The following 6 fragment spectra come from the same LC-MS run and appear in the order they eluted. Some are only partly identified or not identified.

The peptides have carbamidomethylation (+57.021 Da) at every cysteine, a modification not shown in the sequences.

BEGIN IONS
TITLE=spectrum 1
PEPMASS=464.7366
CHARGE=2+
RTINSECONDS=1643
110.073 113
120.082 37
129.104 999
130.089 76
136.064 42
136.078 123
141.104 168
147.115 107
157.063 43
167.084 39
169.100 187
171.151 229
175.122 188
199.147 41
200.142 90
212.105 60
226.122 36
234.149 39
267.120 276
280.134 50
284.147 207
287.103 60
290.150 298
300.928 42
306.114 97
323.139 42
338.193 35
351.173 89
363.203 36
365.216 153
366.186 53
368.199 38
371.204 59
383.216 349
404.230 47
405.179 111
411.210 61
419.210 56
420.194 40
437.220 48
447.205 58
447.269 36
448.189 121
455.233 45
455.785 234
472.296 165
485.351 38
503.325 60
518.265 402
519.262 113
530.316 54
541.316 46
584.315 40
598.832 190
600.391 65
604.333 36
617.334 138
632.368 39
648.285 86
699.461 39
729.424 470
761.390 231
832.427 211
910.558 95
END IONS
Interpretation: not identified

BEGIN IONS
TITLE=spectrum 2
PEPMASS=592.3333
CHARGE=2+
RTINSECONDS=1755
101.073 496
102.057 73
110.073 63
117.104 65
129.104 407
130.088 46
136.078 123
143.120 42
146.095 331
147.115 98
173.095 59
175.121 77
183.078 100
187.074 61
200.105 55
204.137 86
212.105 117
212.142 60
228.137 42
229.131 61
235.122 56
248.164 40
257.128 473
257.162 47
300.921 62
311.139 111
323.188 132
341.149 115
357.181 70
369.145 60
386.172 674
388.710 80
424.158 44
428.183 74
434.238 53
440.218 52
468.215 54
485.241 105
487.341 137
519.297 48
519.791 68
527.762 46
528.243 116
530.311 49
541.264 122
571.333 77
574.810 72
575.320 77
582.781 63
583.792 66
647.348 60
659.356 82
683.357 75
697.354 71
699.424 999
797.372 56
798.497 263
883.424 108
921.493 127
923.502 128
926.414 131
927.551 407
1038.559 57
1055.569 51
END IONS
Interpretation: QKVSVSFFGGK, probability 0.25
What each peak is: 147.115 [y(1)]; 204.137 [y(2)]; 1055.569 [y(10)]; 257.162 [b(2)]; 923.502 [b(8)]; 129.104 [y(1)-H2O]; 130.088 [y(1)-NH3]; 1038.559 [y(10)-NH3]; 519.297 [y(10)-H2O++]; 519.791 [y(10)-NH3++]; 101.073 [a(1)]

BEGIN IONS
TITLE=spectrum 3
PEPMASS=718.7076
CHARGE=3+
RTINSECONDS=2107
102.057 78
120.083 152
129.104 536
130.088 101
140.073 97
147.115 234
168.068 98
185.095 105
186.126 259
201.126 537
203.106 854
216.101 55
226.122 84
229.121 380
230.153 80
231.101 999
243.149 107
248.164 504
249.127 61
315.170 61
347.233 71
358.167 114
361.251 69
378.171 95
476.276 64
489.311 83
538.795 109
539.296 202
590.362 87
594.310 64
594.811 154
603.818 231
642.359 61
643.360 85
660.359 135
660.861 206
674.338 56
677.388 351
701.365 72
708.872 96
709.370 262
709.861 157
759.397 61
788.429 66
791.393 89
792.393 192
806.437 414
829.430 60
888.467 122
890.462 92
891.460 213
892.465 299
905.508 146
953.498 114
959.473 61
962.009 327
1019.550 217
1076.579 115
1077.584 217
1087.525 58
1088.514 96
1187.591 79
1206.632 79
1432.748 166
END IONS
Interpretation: unidentified

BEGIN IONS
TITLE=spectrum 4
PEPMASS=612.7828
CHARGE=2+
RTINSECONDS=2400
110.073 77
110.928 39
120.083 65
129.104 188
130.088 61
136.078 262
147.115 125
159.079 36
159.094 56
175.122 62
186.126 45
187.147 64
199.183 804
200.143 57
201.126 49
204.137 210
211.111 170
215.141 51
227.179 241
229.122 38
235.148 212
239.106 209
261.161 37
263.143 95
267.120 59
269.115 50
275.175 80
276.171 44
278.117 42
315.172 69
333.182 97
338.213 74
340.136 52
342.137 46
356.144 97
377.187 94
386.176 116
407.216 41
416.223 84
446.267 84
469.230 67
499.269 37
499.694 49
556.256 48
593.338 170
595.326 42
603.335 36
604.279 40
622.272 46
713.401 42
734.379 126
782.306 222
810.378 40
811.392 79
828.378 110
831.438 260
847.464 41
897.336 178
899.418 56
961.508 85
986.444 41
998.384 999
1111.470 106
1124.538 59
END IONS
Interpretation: no reliable match

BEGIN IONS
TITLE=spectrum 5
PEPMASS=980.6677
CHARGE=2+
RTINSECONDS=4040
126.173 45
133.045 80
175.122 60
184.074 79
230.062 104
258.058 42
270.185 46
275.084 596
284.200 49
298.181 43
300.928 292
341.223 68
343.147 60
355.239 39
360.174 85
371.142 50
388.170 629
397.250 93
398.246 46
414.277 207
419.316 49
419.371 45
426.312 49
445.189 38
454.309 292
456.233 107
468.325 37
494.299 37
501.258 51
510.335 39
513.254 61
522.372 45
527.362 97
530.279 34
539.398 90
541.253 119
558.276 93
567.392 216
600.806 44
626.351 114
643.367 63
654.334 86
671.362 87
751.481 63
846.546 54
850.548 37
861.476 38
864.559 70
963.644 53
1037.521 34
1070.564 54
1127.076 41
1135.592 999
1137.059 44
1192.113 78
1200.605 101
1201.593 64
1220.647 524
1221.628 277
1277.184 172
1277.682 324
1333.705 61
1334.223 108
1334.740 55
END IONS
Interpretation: no reliable match

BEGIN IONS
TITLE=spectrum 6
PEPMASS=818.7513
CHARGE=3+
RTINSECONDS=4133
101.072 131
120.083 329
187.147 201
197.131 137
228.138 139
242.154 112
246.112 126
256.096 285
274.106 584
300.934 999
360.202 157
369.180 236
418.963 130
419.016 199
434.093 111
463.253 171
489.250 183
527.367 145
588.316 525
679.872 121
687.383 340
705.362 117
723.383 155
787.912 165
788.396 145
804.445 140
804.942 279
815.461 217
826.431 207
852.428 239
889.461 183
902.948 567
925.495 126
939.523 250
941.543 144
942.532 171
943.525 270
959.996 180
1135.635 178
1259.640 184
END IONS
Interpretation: none found

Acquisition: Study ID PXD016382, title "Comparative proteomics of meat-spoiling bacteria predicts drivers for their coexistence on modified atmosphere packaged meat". Sample conditions: material: bacterial cells; medium: meat simulation medium; time: exponential growth phase. For digestion, trypsin was used. Recorded with HCD fragmentation (instrument: Q Exactive HF-X).